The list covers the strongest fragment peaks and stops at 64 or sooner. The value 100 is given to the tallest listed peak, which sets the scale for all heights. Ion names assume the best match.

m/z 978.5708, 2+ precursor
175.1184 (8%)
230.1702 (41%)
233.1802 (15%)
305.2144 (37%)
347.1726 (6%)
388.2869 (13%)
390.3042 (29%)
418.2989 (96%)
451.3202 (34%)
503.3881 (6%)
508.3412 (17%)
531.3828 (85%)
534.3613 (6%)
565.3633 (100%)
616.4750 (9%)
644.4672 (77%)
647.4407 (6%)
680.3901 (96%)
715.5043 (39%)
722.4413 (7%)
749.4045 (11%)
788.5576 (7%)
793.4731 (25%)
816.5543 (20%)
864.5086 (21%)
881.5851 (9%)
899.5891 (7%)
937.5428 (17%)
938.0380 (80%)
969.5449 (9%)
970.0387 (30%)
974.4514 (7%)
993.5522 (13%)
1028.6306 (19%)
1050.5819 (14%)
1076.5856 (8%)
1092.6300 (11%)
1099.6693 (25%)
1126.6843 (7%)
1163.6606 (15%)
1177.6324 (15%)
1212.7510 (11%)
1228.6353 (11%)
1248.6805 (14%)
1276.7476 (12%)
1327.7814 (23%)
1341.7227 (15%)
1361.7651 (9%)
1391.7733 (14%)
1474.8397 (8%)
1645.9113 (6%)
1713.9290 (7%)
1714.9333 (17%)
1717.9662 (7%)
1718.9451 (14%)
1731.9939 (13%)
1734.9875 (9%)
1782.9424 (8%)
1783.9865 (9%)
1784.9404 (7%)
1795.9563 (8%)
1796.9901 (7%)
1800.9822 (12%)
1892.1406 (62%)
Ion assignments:
305.2144 → intact tag
390.3042 → a1
418.2989 → b1
451.3202 → y1
503.3881 → a2
508.3412 → y2
531.3828 → b2
565.3633 → y3
616.4750 → a3
644.4672 → b3
680.3901 → y4
715.5043 → b4
788.5576 → a5
793.4731 → y5
816.5543 → b5
864.5086 → y6
899.5891 → b6-CH4SO
993.5522 → y7
1028.6306 → b7-CH4SO
1076.5856 → y8-CH4SO
1092.6300 → b7
1099.6693 → b8-CH4SO
1163.6606 → b8
1177.6324 → y9-CH4SO
1212.7510 → b9-CH4SO
1248.6805 → y10-CH4SO
1276.7476 → b9
1327.7814 → b10-CH4SO
1361.7651 → y11-CH4SO
1391.7733 → b10
1474.8397 → y12-CH4SO
Best match: (tmtpro)-LLLATM(ox)EALN(deam)GGK(tmtpro) [almost certain]
Modified residues: a TMTpro tag on the N-terminus, oxidation on M6, deamidation on N10 and a TMTpro tag on K13
Elemental formula: C74[13C]14H152N16[15N]4O26S
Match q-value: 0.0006
Protein match: Aldehyde dehydrogenase 1A1 (Aldh1a1, P24549)
Residues: 101-113
Protein's organism: Mus musculus
Residues the ladder does not order: none

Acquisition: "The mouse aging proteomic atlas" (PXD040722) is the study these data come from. Sampled organism(s): Mus musculus. Conditions of this sample: strain: C57BL/6J; genotype: wild type; mixed in run: ages 6, 15, 24 and 30 months. Protein cleavage by trypsin. What were the spectra measured on? Orbitrap Fusion Lumos.